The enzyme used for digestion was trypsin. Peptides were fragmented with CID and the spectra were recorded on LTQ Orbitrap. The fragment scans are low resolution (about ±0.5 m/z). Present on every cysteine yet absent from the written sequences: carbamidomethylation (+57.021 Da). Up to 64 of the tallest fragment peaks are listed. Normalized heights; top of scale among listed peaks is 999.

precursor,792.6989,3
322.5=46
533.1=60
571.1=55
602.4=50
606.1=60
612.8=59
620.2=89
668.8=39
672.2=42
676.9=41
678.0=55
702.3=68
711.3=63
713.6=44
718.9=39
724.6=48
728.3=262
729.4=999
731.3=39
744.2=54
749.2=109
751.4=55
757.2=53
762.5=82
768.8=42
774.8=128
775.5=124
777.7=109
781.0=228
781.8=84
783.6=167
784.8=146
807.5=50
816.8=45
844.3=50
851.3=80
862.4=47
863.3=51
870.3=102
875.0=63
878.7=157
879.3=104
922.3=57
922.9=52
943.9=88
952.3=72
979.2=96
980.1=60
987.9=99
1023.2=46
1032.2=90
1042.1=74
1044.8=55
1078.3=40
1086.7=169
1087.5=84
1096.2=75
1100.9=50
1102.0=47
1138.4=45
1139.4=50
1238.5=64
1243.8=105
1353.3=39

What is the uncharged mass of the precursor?
The neutral mass is 2375.075 Da, from (m/z − 1.00728) × 3.

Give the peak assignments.
749.2 = y7+ | 863.3 = y8+ | 1138.4 = y10+ | 751.4 = y13++ | 851.3 = y15++ | 987.9 = y18++ | 1096.2 = y20++ | 1238.5 = b12+ | 878.7 = b16++ | 979.2 = y18-H2O++ | 728.3 = b8-H2O+ | 729.4 = b8-NH3+ | 620.2 = y6+ or b12++ | 870.3 = b16-NH3++ or b16-H2O++ | 943.9 = y17-NH3++ or y17-H2O++

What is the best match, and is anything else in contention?
1) ANESATTAEHLIDCNESGSTLR 0.99